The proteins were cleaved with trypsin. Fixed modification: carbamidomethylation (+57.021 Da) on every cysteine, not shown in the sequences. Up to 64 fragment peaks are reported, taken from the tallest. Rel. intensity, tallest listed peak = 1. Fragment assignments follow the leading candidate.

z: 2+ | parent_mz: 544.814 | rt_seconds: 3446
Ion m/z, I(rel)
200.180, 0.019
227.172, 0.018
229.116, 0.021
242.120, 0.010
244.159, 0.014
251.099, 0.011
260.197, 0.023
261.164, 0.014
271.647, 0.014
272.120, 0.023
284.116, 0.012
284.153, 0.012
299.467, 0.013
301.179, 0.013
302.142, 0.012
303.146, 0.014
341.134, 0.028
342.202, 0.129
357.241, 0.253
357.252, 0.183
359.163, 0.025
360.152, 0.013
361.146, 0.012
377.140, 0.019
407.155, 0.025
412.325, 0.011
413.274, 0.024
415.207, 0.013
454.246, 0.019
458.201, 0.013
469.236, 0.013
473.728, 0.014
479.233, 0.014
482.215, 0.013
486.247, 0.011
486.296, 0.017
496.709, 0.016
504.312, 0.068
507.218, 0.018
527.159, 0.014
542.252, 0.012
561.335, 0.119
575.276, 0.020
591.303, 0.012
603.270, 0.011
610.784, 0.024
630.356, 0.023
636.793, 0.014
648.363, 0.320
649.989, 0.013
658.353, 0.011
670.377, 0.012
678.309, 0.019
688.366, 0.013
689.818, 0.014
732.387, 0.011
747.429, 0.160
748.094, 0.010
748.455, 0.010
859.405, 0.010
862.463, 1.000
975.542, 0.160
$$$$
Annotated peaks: 862.463 [y8], 648.363 [y6], 357.252 [y3], 747.429 [y7], 975.542 [y9], 342.202 [b3], 561.335 [y5], 504.312 [y4], 260.197 [y2], 630.356 [y6-H2O], 229.116 [int(ID)], 227.172 [b2], 732.387 [b7]
Possible identities:
1) LIDVSGFPIK	almost certain
Molecular formula: C52H85N11O14
Monoisotopic mass: 1087.6277 Da
Backbone bonds with an ion: 8 of 9
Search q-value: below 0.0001
Precursor neutral mass: 1087.613 Da
Order taken from the database: I9-K10